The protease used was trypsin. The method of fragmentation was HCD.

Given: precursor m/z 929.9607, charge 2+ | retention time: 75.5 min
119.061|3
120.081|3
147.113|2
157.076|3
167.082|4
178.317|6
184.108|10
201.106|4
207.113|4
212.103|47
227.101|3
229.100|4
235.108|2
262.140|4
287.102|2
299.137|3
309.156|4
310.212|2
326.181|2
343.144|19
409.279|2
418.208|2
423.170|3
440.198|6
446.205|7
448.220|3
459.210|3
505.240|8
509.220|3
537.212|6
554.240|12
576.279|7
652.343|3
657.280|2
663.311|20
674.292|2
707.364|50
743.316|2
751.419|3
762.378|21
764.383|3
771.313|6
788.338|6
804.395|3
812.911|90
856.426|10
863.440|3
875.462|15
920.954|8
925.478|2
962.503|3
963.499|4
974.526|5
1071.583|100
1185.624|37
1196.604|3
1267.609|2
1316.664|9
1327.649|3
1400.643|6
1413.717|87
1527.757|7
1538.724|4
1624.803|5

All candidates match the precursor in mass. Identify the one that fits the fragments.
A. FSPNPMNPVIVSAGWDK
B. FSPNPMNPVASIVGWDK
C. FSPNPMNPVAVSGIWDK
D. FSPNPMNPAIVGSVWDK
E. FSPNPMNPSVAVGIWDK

Answer: A (FSPNPMNPVIVSAGWDK). Series b and y, matched ions: 24 for A, 20 for B, 19 for C, 18 for D and 18 for E.

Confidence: very strong, 99%
Assigned peaks:
ion	m/z
F immonium	120.081
y1	147.113
int(PN-CO)	184.108
int(PM-CO)	201.106
a2	207.113
int(PN)	212.103
int(PM)	229.100
b2	235.108
y2	262.140
int(SPN)	299.137
int(PNP)	309.156
int(PVI)	310.212
int(NPM)	343.144
int(PVIV)	409.279
a4	418.208
int(PNPM)	440.198
b4	446.205
y3	448.220
y4	505.240
int(PNPMN)	554.240
y5	576.279
y6	663.311
b6	674.292
y13++	707.364
y7	762.378
y14++	764.383
b7-NH3	771.313
b7	788.338
y15-NH3++	804.395
y15++	812.911
y16++	856.426
y8	875.462
precursor-H2O++	920.954
y9	974.526
y10	1071.583
y11	1185.624
b11	1196.604
y12	1316.664
y13	1413.717
y14	1527.757
y15	1624.803